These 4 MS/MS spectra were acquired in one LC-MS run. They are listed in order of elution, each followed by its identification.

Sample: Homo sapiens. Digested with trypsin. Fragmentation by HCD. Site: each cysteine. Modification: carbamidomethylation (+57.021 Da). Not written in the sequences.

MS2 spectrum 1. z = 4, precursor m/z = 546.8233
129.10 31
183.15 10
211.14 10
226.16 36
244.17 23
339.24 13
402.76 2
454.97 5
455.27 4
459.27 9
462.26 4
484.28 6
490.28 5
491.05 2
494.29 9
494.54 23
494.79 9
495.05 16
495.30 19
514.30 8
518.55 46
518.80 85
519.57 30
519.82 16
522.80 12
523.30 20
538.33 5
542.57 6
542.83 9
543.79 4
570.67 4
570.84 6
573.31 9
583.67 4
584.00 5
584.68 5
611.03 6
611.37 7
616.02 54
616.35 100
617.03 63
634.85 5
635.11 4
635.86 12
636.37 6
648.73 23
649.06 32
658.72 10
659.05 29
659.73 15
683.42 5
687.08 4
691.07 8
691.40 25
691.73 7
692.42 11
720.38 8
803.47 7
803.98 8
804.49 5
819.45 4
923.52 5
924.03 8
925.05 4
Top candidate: LPKPPVGPKPEPKVFNGGLGR (0.99)
Marked peaks: 183.15 a2+, 211.14 b2+, 339.24 b3+, 459.27 y5+, 462.26 y18++++, 494.29 y19++++, 518.55 y20++++, 518.80 y20++++ isotope, 522.80 y10++, 542.57 p-NH3++++, 542.83 p-NH3++++ isotope, 570.84 b11++, 573.31 y6+, 583.67 y17+++, 584.00 y17+++ isotope, 616.02 y18+++, 616.35 y18+++ isotope, 635.86 y12++, 658.72 y19+++, 683.42 b13++, 691.07 y20+++, 720.38 y7+, 819.45 y8+, 923.52 y18++, 924.03 y18++ isotope

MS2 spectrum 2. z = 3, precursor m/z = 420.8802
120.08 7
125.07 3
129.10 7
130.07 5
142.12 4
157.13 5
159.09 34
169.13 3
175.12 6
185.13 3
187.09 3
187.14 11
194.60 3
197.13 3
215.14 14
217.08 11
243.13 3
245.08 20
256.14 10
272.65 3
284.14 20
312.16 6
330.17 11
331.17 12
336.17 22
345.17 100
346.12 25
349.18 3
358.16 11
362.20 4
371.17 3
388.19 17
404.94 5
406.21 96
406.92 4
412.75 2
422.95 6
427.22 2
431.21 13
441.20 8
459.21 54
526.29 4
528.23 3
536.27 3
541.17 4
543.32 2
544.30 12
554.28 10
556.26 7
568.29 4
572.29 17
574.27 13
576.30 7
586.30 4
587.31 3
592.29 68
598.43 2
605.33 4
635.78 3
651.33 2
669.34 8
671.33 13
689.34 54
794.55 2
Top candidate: LTDEIPWGSSR (0.99)
Marked peaks: 159.09 immonium W, 175.12 y1+, 187.14 a2+, 194.60 y4-H2O++, 197.13 b2-H2O+, 215.14 b2+, 217.08 internal-TD, 243.13 internal-EI, 245.08 internal-DE, 256.14 internal-PW-CO, 284.14 internal-PW, 312.16 b3-H2O+, 330.17 b3+, 331.17 y3-H2O+, 336.17 y6-H2O++, 345.17 y6++, 346.12 internal-TDE, 349.18 y3+, 358.16 internal-DEI, 388.19 y4-H2O+, 406.21 y4+, 431.21 a4+, 441.20 b4-H2O+, 459.21 b4+, 544.30 a5+, 554.28 b5-H2O+, 572.29 b5+, 574.27 y10++, 592.29 y5+, 651.33 b6-H2O+, 669.34 b6+, 671.33 y6-H2O+, 689.34 y6+

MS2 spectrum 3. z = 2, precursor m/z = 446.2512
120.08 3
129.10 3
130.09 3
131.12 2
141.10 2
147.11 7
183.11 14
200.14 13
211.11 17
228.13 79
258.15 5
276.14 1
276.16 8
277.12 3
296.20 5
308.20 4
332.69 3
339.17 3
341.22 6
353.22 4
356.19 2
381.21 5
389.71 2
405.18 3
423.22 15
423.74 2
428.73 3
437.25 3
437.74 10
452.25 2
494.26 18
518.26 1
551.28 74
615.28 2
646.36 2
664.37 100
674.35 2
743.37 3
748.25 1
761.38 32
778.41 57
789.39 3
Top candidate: LNLGAFEK (0.99)
Marked peaks: 120.08 immonium F, 129.10 y1-H2O+, 130.09 y1-NH3+, 147.11 y1+, 200.14 a2+, 211.11 b2-NH3+, 228.13 b2+, 258.15 y2-H2O+, 276.14 internal-GAF, 276.16 y2+, 277.12 internal-FE, 332.69 y6++, 341.22 b3+, 356.19 internal-NLGA, 381.21 b4-NH3+, 389.71 y7++, 405.18 internal-GAFE, 423.22 y3+, 437.25 p-H2O++, 437.74 p-NH3++, 452.25 b5-NH3+, 494.26 y4+, 551.28 y5+, 646.36 y6-H2O+, 664.37 y6+, 761.38 y7-NH3+, 778.41 y7+

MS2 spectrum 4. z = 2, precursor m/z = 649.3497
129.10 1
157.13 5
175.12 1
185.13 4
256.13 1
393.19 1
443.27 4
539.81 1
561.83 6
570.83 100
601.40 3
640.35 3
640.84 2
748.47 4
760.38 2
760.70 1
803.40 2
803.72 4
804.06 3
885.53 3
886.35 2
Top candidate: [Acetyl]-DPGTHFSLILR (0.99)
Marked peaks: 175.12 y1+, 256.13 internal-PGT, 393.19 internal-PGTH, 443.27 y7++, 561.83 y10-H2O++, 570.83 y10++, 601.40 y5+, 640.35 p-H2O++, 640.84 p-NH3++, 748.47 y6+, 885.53 y7+